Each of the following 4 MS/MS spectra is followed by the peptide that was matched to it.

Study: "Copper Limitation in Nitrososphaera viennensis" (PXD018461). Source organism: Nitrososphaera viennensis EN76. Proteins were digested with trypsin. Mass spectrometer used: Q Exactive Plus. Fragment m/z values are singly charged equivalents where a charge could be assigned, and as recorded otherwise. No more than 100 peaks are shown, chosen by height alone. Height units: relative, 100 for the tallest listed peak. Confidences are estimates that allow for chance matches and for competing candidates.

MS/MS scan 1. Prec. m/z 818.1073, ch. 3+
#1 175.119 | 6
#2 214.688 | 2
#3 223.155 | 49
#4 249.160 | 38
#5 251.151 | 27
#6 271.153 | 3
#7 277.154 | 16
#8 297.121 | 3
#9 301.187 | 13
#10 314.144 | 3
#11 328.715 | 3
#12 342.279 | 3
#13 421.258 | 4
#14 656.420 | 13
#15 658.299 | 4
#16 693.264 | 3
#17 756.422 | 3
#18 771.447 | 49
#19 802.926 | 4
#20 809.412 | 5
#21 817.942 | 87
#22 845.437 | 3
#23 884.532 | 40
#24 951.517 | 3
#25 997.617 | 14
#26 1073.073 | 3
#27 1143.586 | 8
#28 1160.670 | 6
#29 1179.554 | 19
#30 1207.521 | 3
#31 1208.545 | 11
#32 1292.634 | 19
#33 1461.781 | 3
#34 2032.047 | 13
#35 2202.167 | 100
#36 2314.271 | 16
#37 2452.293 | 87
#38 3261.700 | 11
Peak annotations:
m/z 249.160: a2
m/z 277.154: b2
m/z 301.187: y3
m/z 328.715: y6++
m/z 656.420: y6
m/z 771.447: y7
m/z 845.437: y15++
m/z 884.532: y8
m/z 997.617: y9
m/z 1160.670: y10
m/z 1179.554: b11
m/z 1292.634: b12
m/z 2452.293: prec
Leading candidate: LYSGTIKDGDEIYLIDAKRPGK
Match confidence: 90%
Monoisotopic mass: 2451.3009 Da; Precursor error: -0.4 ppm; Protein: Elongation factor 2 (fusA, A0A060HQK7); Position in protein: 346-367

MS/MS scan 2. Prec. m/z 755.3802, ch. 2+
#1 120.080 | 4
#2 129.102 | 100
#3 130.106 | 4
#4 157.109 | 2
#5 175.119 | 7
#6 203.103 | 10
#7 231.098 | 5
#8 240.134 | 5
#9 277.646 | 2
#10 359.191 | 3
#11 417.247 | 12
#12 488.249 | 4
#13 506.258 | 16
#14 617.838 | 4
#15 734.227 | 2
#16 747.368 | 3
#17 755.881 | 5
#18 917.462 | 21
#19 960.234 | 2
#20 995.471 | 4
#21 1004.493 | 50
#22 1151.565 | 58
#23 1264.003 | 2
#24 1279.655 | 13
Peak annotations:
m/z 120.080: immonium F
m/z 157.109: y1-H2O
m/z 175.119: y1
m/z 203.103: a2
m/z 231.098: b2
m/z 359.191: b3
m/z 417.247: y3
m/z 488.249: b4-H2O
m/z 506.258: b4
m/z 747.368: y6
m/z 917.462: y8
m/z 1004.493: y9
m/z 1151.565: y10
m/z 1279.655: y11
Leading candidate: TEKFSGLNTDLER
Match confidence: 99%
Monoisotopic mass: 1508.7471 Da; Precursor error: -0.8 ppm; Protein: Zinc-ribbon domain-containing protein (NVIE_018880, A0A060HRI8); Position in protein: 4-16

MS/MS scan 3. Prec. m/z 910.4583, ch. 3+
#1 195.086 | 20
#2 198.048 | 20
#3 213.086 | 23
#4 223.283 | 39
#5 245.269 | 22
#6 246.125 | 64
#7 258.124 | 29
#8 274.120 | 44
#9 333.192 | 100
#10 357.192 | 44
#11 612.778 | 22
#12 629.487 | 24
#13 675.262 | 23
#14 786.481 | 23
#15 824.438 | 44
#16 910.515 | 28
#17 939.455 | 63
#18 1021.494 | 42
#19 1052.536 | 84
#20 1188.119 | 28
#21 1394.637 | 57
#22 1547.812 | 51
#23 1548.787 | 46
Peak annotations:
m/z 195.086: internal HG
m/z 213.086: internal PD
m/z 246.125: internal WS-CO
m/z 258.124: internal AW
m/z 274.120: internal WS
m/z 333.192: y2
m/z 357.192: b3
m/z 824.438: y7
m/z 939.455: y8
m/z 1021.494: y18++
m/z 1052.536: y9
m/z 1394.637: b12
m/z 1547.812: y14
Leading candidate: VAWSIMYHGHPDVALLDTGFSVWK
Match confidence: 90%
Monoisotopic mass: 2728.3472 Da; Precursor error: +2.2 ppm; Protein: Putative Rhodanese-related sulfurtransferase (NVIE_000310, A0A060HBQ7); Position in protein: 92-115

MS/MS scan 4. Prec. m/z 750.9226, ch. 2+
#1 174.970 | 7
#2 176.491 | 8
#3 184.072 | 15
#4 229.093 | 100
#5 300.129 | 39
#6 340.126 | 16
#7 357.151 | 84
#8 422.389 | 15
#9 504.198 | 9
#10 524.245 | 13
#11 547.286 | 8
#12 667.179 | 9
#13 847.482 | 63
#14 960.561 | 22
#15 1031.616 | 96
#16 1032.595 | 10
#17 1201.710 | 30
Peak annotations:
m/z 229.093: b2
m/z 300.129: b3
m/z 340.126: b4-NH3
m/z 357.151: b4
m/z 524.245: b6-NH3
m/z 847.482: y8
m/z 960.561: y9
m/z 1031.616: y10
m/z 1201.710: y12
Leading candidate: NNAGIAIGDTVTVKK
Match confidence: 90%
Monoisotopic mass: 1499.8308 Da; Precursor error: -0.1 ppm; Protein: AAA family ATPase, CDC48 subfamily protein (cdc48-6, A0A060HU21); Position in protein: 74-88